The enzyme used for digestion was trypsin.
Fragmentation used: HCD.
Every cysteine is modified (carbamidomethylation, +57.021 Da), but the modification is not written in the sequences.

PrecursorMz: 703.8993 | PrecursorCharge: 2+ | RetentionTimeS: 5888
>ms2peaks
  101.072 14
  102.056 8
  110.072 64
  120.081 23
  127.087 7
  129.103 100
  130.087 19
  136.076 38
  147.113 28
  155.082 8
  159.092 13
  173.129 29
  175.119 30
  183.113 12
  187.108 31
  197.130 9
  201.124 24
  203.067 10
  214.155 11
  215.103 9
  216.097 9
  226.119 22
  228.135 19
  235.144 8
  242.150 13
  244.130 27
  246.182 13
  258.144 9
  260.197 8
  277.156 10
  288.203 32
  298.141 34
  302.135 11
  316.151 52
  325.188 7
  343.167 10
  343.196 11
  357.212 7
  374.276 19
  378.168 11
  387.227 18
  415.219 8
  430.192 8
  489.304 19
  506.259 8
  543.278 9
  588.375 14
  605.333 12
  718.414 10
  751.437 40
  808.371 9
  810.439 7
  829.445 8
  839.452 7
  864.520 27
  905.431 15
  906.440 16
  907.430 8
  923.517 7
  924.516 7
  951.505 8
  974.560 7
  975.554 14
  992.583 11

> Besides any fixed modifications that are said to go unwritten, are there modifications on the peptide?
No, none.

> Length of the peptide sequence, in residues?
It contains 12 residues.

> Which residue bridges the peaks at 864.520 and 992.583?
The distance between the peaks is 128.063, which fits the residue mass of glutamine (Q), 128.059.

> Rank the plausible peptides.
1) LSDVQIYVDKVK - 0.99

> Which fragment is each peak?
{"101.072": "imm Q", "129.103": "y1-H2O", "130.087": "y1-NH3", "136.076": "imm Y", "147.113": "y1", "173.129": "a2", "183.113": "b2-H2O", "201.124": "b2", "246.182": "y2", "298.141": "b3-H2O", "302.135": "int SDV", "316.151": "b3", "343.196": "int VDK", "374.276": "y3", "378.168": "int YVD", "387.227": "a4", "415.219": "b4", "430.192": "int SDVQ", "489.304": "y4", "506.259": "int YVDK", "543.278": "b5", "588.375": "y5", "751.437": "y6", "864.520": "y7", "974.560": "y8-H2O", "975.554": "y8-NH3", "992.583": "y8"}

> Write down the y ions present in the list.
y1, y2, y3, y4, y5, y6, y7 and y8.

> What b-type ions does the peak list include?
b2, b3, b4 and b5.

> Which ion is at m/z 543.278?
That's b5 at m/z 543.278, in other words the first 5 residues (LSDVQ), charge 1+.